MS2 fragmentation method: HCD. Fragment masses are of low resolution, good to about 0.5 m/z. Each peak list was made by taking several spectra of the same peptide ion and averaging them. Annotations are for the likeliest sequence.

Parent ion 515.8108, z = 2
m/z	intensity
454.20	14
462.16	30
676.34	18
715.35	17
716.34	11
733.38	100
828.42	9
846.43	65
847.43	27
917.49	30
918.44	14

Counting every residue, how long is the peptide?
10 residues long.

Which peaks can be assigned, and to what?
462.16 (y(4)), 676.34 (y(6)), 715.35 (y(7)-H2O), 733.38 (y(7)), 828.42 (y(8)-H2O), 846.43 (y(8)), 847.43 (y(8) M+1), 917.49 (y(9)), 918.44 (y(9) M+1)

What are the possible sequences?
LAIGTLSIDK
Confidence: 99%

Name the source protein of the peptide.
Histone deacetylase HDT2 (HDT2, Q9M4U5), residues 51 to 60.